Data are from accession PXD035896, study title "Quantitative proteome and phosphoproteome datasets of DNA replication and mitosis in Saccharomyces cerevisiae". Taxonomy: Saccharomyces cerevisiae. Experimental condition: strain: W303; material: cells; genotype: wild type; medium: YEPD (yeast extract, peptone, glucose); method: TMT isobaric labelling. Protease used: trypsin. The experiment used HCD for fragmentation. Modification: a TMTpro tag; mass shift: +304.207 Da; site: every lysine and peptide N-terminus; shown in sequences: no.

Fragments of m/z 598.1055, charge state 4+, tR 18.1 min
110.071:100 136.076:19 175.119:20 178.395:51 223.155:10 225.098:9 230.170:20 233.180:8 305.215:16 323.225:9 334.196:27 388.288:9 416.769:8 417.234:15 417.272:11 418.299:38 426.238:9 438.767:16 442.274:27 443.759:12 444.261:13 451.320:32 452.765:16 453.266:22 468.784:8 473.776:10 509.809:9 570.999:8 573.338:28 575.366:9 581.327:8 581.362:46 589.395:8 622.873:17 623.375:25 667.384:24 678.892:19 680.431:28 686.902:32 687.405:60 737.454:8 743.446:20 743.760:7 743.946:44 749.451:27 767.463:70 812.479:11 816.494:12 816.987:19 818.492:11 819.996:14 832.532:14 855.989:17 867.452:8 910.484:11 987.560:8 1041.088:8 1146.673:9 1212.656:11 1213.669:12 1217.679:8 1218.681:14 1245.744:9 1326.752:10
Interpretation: LYVSHIQVNQAPKQR - 99%
Modified residues: only the fixed ones
Formula: C95[13C]14H179N27[15N]4O28
Monoisotopic mass: 2388.3887 Da
Precursor mass error: +1.8 ppm
Intensity explained: 44%
Backbone bonds with an ion: 10 of 14
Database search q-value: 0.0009
Measured neutral mass: 2388.393 Da
Stretches of unproven order: N9-A11, P12-Q14
Interpreted peaks: 110.071 Imm-H | 767.463 b4 | 581.362 b2 | 418.299 b1 | 686.902 y9²⁺ | 680.431 b3 | 573.338 b7²⁺ | 749.451 b4-H2O | 623.375 b8²⁺ 13C | 743.446 y10²⁺ | 175.119 y1 | 136.076 Imm-Y | 622.873 b8²⁺ | 452.765 b5²⁺ | 305.215 intact tag | 832.532 y4 | 444.261 b5-H2O²⁺ 13C | 443.759 b5-H2O²⁺ | 416.769 y4²⁺